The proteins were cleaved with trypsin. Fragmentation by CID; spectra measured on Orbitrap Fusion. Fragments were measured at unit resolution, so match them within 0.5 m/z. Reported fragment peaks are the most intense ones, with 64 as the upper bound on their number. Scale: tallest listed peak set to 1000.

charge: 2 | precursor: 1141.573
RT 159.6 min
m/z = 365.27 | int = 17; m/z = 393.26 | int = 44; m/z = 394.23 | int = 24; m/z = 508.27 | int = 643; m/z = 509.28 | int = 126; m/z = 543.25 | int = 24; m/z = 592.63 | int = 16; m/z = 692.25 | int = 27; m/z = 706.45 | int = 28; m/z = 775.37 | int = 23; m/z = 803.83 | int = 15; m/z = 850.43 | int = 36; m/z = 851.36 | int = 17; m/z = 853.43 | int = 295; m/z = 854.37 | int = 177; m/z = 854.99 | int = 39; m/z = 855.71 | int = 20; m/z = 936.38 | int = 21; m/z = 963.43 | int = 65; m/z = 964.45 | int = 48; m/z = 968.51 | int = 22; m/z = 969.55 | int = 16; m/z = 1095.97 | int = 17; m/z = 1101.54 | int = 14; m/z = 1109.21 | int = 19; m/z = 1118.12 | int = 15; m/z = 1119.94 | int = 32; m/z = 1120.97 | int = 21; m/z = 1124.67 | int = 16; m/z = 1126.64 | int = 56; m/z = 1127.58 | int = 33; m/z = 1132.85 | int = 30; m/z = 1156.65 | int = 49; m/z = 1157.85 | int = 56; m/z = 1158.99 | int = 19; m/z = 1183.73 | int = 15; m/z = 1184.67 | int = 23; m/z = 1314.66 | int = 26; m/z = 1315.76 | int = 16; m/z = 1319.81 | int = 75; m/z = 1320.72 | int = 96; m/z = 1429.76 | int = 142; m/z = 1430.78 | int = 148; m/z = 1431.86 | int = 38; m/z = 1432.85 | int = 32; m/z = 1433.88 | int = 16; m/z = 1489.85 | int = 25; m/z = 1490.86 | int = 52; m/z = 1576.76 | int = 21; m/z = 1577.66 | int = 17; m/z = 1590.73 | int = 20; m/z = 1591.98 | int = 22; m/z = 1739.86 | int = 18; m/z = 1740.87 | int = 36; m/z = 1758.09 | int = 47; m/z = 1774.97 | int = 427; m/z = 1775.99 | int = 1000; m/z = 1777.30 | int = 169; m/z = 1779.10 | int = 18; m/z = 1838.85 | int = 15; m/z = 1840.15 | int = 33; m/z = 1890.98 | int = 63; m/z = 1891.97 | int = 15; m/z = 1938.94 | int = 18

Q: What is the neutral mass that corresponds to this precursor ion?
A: The expression (m/z − 1.00728) × 2 evaluates to 2281.131 Da.

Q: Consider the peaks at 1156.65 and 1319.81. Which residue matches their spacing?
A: The two peaks differ by 163.16; this matches tyrosine (Y), residue mass 163.06.

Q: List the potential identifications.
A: (tmt)-YDPSTGIYGMDFYVVLGR
Posterior probability: 99%
Other possibilities: none

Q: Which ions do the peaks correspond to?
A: 365.27 [a1], 393.26 [b1], 508.27 [b2], 509.28 [b2+i], 543.25 [y5], 692.25 [b4], 706.45 [y6], 775.37 [b5-18], 850.43 [b6], 851.36 [b6+i], 853.43 [y7], 854.37 [y7+i], 963.43 [b7], 964.45 [b7+i], 968.51 [y8], 969.55 [y8+i], 1126.64 [b8], 1127.58 [b8+i], 1132.85 [parent-18^2], 1156.65 [y10], 1314.66 [b10], 1315.76 [b10+i], 1319.81 [y11], 1429.76 [b11], 1430.78 [b11+i], 1489.85 [y13], 1576.76 [b12], 1577.66 [b12+i], 1739.86 [b13], 1774.97 [y16], 1838.85 [b14]

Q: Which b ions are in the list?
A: b1, b2, b4, b6, b7, b8, b10, b11, b12, b13 and b14.

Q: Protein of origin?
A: 60S ribosomal protein L11 (PAPYR_9402, A0ABQ8UFL0), residues 159 to 176.

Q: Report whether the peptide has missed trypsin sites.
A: No site was missed.